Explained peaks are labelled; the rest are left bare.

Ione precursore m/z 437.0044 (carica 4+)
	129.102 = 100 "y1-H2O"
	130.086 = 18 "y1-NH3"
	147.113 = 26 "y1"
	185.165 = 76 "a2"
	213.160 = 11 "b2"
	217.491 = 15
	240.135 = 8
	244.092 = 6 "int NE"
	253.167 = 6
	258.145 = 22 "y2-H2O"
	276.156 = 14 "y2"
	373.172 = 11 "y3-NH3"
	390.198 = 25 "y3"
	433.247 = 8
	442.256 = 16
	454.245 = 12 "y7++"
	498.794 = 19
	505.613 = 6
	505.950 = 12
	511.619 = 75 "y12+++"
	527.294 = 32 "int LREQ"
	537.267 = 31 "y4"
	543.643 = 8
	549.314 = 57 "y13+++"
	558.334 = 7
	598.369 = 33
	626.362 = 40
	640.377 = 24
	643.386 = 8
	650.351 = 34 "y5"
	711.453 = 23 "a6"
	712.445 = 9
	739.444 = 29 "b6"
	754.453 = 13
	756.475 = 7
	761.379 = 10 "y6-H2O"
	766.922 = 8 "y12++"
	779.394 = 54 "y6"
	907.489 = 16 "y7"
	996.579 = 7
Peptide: VILREQVKELFNEK
Certainty: 99%
Could also be: -
Modified residues: none
Formula: C79H133N21O23
Bond coverage: 10 of 13
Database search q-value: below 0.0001
Source protein: General transcription factor II-I repeat domain-containing protein 1 (Gtf2ird1, Q9JI57)
Neutral mass: 1743.988 Da
Order not shown by the fragments: L3-Q6

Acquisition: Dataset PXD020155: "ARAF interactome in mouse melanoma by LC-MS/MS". This sample is of Mus musculus origin. Experimental condition: strain: NRAS-mutated mouse melanoma cells; material: cultured melanoma cells; medium: HAM F-12 with 10% fetal bovine serum; extract: anti-ARAF immunoprecipitation, on-bead tryptic digest. Peptides were generated by digestion with trypsin. Spectra were recorded on Q Exactive HF-X using HCD fragmentation.